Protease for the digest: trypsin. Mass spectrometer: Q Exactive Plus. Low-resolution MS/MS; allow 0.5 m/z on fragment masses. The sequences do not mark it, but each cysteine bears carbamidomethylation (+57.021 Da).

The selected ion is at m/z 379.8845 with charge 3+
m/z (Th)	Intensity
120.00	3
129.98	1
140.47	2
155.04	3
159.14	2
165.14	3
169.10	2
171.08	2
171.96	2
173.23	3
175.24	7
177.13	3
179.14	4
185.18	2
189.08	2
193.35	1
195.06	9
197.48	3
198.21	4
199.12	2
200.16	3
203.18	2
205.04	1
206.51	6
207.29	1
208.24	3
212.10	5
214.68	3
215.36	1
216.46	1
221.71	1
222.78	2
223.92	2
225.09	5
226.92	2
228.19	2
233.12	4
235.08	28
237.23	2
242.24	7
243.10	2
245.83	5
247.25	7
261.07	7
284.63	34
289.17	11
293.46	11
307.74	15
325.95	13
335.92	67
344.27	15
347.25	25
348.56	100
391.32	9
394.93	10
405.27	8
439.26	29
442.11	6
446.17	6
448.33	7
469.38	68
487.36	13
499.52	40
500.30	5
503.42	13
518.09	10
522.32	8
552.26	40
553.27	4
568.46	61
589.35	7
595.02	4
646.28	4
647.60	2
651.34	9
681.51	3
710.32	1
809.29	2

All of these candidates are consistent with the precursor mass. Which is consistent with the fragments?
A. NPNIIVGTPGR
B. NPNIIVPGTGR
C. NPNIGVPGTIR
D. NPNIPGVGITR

Which one? A, NPNIIVGTPGR. Count the b and y ions that match: 11 for A, 8 for B, 8 for C and 7 for D.

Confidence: high
Interpreted peaks: 552.26 b5 | 284.63 y6-H2O++ | 439.26 b4 | 235.08 y5-H2O++ | 487.36 y5 | 325.95 b3 or b6++ | 503.42 y10-H2O++ | 293.46 y6++ | 195.06 b2-NH3 | 651.34 b6 | 212.10 b2 | 553.27 b5 isotope